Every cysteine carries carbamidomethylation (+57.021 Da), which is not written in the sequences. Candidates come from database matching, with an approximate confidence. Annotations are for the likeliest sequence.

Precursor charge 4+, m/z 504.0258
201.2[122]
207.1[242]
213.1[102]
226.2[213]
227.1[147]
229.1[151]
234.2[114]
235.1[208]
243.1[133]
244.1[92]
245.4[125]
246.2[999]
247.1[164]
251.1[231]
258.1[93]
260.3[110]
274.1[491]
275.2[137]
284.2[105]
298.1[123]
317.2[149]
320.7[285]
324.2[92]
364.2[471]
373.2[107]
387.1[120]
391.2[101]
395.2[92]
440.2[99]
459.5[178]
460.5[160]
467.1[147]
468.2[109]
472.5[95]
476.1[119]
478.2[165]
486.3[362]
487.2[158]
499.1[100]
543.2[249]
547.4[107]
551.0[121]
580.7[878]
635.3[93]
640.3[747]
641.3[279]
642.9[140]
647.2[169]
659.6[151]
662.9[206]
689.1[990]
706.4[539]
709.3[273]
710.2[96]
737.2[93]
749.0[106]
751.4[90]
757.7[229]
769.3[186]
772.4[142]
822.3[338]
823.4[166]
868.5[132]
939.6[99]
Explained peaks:
246.2,y2+ +VK
317.2,y3+ +A
543.2,y5+ +PE
640.3,y6+ +P
769.3,y7+ +E
868.5,y8+ +V
547.4,y10++ +PK
689.1,y13++ +PDA
580.7,y16+++ +LLH
274.1,b2+ +SW
387.1,b3+ +L
229.1,y2-NH3+
751.4,y7-H2O+
641.3,y6+ 13C
Proposed peptides:
1) SWLLHPDAPKVEPPEAVK - 99%
Calculated monoisotopic mass: 2012.0731 Da
Precursor error: +0.5 ppm
Matched intensity: 40%
Source protein: Oligopeptide transport ATP-binding protein OppD (oppD, P24136)
Position in protein: 321-338
Taxon: Bacillus subtilis
Order not shown by the fragments: S1-W2, L4-H5, P6-A8, P9-K10, P14-E15, V17-K18

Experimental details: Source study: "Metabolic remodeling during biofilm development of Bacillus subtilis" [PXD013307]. The sample derives from Bacillus subtilis subsp. subtilis NCIB 3610 = ATCC 6051 = DSM 10. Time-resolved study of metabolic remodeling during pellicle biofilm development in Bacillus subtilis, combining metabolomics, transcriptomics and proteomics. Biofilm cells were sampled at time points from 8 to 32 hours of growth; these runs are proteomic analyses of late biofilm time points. The protease used was trypsin. The fragmentation method was HCD. The fragment scans are low resolution (about ±0.5 m/z).